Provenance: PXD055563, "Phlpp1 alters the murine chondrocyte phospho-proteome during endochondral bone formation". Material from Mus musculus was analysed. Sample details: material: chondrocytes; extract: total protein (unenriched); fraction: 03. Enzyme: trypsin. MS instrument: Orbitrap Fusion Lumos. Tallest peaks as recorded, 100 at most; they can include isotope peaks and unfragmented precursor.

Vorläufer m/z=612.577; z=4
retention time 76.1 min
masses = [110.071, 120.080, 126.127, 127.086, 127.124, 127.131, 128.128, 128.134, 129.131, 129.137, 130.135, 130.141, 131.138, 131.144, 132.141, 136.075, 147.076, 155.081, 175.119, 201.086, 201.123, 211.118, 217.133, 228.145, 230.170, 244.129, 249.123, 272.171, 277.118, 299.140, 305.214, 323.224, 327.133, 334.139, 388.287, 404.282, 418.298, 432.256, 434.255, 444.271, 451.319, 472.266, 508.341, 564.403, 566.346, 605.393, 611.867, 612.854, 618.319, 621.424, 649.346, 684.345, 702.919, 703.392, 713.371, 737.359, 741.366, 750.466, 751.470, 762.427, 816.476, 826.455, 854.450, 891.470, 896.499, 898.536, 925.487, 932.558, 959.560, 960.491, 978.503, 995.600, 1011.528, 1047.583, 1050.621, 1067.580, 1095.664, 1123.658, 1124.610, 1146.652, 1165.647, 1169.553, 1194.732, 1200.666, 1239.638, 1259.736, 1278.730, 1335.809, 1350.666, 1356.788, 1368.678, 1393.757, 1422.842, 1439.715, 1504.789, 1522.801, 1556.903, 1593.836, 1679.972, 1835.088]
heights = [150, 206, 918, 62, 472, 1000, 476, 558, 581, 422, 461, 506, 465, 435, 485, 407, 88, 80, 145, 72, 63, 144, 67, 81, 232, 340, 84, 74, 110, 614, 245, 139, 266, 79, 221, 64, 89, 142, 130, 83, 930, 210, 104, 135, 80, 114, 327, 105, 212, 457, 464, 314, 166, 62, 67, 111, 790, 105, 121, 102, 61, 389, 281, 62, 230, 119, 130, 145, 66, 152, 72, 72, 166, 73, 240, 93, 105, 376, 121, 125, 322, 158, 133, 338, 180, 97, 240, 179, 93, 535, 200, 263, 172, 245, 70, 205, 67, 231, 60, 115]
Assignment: ARPFPDGLAEDIDK[TMTpro]GEVSAR - 99%
Theoretical neutral mass: 2446.2777 Da | Matched intensity: 51% | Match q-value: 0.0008 | Taxon: Mus musculus | Measured neutral mass: 2446.279 Da
Matched peaks: {"175.119": "y(1)", "432.256": "y(4)", "618.319": "y(6)", "1050.621": "y(7)", "1165.647": "y(8)", "1278.730": "y(9)", "1393.757": "y(10)", "1522.801": "y(11)", "1593.836": "y(12)", "228.145": "b(2)", "472.266": "b(4)", "684.345": "b(6)", "741.366": "b(7)", "854.450": "b(8)", "925.487": "b(9)", "1169.553": "b(11)", "1504.789": "y(11)-H2O", "211.118": "b(2)-NH3", "444.271": "a(4)", "713.371": "a(7)", "826.455": "a(8)", "120.080": "imm(F)", "305.214": "whole tag", "126.127": "reporter ion", "127.124": "reporter ion", "127.131": "reporter ion", "128.128": "reporter ion", "128.134": "reporter ion", "129.131": "reporter ion", "129.137": "reporter ion", "130.135": "reporter ion", "130.141": "reporter ion", "131.138": "reporter ion", "131.144": "reporter ion", "132.141": "reporter ion"}